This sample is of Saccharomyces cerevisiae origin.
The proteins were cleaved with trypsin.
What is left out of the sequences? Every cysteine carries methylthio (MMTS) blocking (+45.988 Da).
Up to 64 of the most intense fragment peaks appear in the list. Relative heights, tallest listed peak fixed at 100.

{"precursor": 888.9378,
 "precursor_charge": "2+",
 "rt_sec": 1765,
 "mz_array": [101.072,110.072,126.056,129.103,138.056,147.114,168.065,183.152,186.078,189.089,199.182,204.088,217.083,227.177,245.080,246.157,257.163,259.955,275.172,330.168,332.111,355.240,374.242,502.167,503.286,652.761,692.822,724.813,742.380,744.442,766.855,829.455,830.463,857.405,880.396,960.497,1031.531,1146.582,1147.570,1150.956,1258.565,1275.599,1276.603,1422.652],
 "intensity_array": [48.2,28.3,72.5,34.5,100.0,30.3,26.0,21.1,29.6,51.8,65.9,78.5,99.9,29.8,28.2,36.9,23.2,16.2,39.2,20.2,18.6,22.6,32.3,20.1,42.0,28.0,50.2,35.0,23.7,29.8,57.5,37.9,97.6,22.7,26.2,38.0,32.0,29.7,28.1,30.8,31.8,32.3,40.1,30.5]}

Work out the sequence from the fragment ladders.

Precursor: m/z 888.9378; charge: 2+; neutral mass: 1775.861 Da.

y series, reading in from the C-terminus, initial value water plus a proton (19.018):
y1 147.114: +128.096 = K
y2 275.172: +128.058 = Q
y3 374.242: +99.070 = V
y4 503.286: +129.044 = E
y6 744.442: +241.156 = a gap consistent with L/I + Q
y8 960.497: +216.055 = a gap consistent with D + T, or E + S
y9 1031.531: +71.034 = A
y11 1275.599: +244.068 = a gap consistent with D + E
y12 1422.652: +147.053 = M(+15.99)
Last y ion to MH+: 354.22 = a gap that this step does not resolve

b series, reading in from the N-terminus, initial value a proton (1.007):
b2 227.177: +226.170 = tentatively L/I + L/I
b3 355.240: +128.063 = Q

So far the sequence reads (226.170 Da)QM[+15.9949](244.068 Da)A(216.055 Da)(241.156 Da)EVQK, with masses in place of the unread parts.

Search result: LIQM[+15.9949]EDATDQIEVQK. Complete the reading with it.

The gap of 226.170 is LI, calculated 226.168.
The gap of 244.068 is ED, calculated 244.070.
The gap of 216.055 is TD, calculated 216.075.
The gap of 241.156 is QI, calculated 241.143.
Total: 1775.861 Da calculated, 1775.861 Da from the precursor.

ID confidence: 99%
Fragment annotation:
- 147.11: y1
- 275.17: y2
- 374.24: y3
- 503.29: y4
- 744.44: y6
- 960.50: y8
- 1031.53: y9
- 1146.58: y10
- 1275.60: y11
- 1422.65: y12
- 227.18: b2
- 355.24: b3
- 129.10: y1-H2O
- 257.16: y2-H2O
- 1258.57: y11-NH3
- 766.86: y13-H2O^2
- 199.18: a2
- 101.07: immonium Q
- 1276.60: y11 iso1